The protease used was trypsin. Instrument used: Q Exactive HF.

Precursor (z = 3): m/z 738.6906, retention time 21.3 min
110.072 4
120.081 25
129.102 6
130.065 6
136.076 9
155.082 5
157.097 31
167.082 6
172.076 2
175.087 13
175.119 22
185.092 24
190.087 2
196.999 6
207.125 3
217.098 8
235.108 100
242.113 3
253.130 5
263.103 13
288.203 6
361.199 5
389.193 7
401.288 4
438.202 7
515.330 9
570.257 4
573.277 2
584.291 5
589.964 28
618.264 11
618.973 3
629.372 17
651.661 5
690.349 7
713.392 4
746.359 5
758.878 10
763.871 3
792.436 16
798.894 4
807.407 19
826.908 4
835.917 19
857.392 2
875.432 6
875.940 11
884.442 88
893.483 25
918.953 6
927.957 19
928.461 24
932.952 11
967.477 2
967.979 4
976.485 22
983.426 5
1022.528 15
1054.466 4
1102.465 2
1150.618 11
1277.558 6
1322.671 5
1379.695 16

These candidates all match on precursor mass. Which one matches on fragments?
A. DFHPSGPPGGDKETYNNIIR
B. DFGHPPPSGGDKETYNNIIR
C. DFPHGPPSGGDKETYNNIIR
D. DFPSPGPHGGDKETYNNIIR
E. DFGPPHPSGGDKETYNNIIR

Choose D, DFPSPGPHGGDKETYNNIIR. Matched b and y ions by option: 14 for A, 14 for B, 15 for C, 19 for D and 14 for E.

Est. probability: 99%
Ions assigned: 110.072 (immonium H), 120.081 (immonium F), 136.076 (immonium Y), 155.082 (int(PG)), 157.097 (int(PS-CO)), 167.082 (int(PS-H2O)), 175.119 (y1), 185.092 (int(PS)), 235.108 (a2), 242.113 (int(SPG)), 263.103 (b2), 288.203 (y2), 389.193 (int(PGPH)), 401.288 (y3), 515.330 (y4), 573.277 (int(PSPGPH)), 618.973 (y17^3+), 629.372 (y5), 690.349 (y12^2+), 758.878 (y13^2+), 792.436 (y6), 798.894 (y14-NH3^2+), 807.407 (y14^2+), 826.908 (y15-H2O^2+), 835.917 (y15^2+), 875.432 (y16-H2O^2+), 875.940 (y16-H2O^2+ iso1), 884.442 (y16^2+), 893.483 (y7), 918.953 (y17-H2O^2+), 927.957 (y17^2+), 928.461 (y17^2+ iso1), 967.477 (y18-H2O^2+), 967.979 (y18-NH3^2+), 976.485 (y18^2+), 1022.528 (y8), 1150.618 (y9), 1322.671 (y11), 1379.695 (y12)